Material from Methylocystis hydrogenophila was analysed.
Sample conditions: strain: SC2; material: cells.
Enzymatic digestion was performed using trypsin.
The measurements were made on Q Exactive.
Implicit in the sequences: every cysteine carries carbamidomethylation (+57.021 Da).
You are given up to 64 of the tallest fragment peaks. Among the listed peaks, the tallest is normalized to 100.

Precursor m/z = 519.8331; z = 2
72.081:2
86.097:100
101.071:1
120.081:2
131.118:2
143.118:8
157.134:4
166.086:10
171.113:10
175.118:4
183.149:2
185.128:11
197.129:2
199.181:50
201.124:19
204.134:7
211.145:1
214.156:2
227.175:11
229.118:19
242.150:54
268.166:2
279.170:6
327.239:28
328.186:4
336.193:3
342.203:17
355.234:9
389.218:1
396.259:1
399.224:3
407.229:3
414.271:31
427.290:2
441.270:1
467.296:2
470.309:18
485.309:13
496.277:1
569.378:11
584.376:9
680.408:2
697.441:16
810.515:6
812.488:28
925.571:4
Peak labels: 72.081 -> imm V, 86.097 -> imm L/I, 143.118 -> internal-VA-CO, 171.113 -> internal-VA, 183.149 -> internal-PI-CO, 199.181 -> a2+, 201.124 -> internal-ID-CO, 204.134 -> y2+, 211.145 -> internal-PI, 227.175 -> b2+, 229.118 -> internal-ID, 268.166 -> internal-VAP, 328.186 -> internal-DLV, 342.203 -> b3+, 396.259 -> y4-H2O+, 399.224 -> internal-DLVA, 414.271 -> y4+, 441.270 -> internal-IDLV, 485.309 -> y5+, 584.376 -> y6+, 812.488 -> y8+, 925.571 -> y9+
First choice: LIDLVAPIGK
Conf.: tentative
Lower-ranked matches: IIDLVAPIGK (tentative)
The sequence fits with Ile and with Leu.